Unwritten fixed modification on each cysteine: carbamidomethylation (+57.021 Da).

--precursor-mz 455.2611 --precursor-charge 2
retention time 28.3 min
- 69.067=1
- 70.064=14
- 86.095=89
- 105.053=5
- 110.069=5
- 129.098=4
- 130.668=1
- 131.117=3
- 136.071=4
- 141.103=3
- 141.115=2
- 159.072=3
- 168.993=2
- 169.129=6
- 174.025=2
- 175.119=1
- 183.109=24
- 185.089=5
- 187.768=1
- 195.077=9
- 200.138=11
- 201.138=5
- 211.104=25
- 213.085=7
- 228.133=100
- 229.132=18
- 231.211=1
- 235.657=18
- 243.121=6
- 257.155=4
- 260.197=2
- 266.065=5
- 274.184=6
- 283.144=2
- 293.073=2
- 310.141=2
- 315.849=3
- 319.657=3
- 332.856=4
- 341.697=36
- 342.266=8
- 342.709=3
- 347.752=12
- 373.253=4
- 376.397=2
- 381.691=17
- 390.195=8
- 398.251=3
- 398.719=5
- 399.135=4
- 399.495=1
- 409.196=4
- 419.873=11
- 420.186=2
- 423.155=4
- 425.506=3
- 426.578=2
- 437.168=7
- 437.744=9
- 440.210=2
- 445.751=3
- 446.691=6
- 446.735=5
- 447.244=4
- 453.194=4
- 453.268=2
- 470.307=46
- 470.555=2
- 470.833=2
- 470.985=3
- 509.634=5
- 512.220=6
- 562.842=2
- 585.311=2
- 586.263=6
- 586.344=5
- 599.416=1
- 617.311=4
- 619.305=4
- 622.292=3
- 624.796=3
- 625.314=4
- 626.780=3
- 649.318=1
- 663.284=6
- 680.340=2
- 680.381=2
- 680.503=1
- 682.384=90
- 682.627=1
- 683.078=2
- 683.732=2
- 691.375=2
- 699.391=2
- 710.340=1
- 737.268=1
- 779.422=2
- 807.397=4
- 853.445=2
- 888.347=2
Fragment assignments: y1+ +R at 175.12, y2+ +V at 274.18, y3+ +V at 373.25, y4+ +P at 470.31, y4++ at 235.66, y6+ +PD at 682.38, y6++ at 341.70, y7++ +N at 398.72, b2+ +IN at 228.13, b4+ +PD at 440.21, y2-NH3+ at 257.16, b2-NH3+ at 211.10, b6-NH3+ at 619.31, a2+ at 200.14, internal PD at 213.09, internal PDP at 310.14, immonium P at 70.06, immonium L/I at 86.10
Proposed peptide: INPDPVVR
Confidence in the match: confident
Mods: none | Molecular formula: C40H68N12O12 | Calculated mass: 908.5080 Da | Explained intensity: 58% | Bond coverage: 6 of 7 | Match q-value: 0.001 | Source protein: MD-2-related lipid-recognition domain-containing protein (L484_016908, W9S3M5) | Protein positions: 43-50 | Residues the ladder does not order: P3-D4

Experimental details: The sample was sourced from Morus alba. Recorded for this sample: material: suspension culture cells; extract: total protein, phenol extraction, tryptic digest; treatment: control (unelicited); time: 72 h. The protein sample was treated with trypsin for digestion. Mass spectrometer: 6550 iFunnel Q-TOF LC/MS. Fragmentation method: CID.